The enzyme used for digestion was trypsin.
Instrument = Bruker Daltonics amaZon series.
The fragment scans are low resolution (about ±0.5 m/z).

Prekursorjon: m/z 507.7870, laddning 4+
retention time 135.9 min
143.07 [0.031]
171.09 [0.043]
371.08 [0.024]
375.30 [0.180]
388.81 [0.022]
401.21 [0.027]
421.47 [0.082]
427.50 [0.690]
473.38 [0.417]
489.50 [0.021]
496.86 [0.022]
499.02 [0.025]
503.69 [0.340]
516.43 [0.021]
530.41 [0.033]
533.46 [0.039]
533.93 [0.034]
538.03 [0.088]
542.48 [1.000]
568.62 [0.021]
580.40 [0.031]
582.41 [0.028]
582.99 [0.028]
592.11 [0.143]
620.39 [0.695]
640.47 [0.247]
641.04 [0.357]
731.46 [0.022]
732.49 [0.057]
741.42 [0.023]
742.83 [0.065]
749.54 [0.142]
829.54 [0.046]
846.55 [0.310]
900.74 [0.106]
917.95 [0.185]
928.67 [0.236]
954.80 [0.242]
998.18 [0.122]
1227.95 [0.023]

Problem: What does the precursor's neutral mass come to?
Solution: Computed: 2027.119 Da. Method: (m/z − 1.00728) × 4.

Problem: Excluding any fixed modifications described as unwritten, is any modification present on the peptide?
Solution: Negative.

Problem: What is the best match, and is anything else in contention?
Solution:
1. GIIHVNDPVEIVGIRPTAK	99%

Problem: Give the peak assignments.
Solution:
* 171.09 = b2
* 375.30 = b7++
* 421.47 = b4 or y8++
* 427.50 = y12+++
* 473.38 = b9++
* 503.69 = parent-H2O++++
* 533.46 = y10-H2O++
* 538.03 = b10++
* 542.48 = y10++
* 592.11 = y11++
* 620.39 = y17+++
* 640.47 = y12++
* 731.46 = b7-H2O
* 732.49 = b7-NH3
* 742.83 = y7
* 749.54 = b7
* 829.54 = b8-NH3
* 846.55 = b8
* 928.67 = b9-NH3
* 954.80 = y9

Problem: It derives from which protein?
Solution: Elongation factor Tu (tuf2, A0A975GF54), residues 238 to 256 (other genes whose proteins hold it: 1).

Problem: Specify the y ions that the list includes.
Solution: y7, y9, y10, y11, y12 and y17.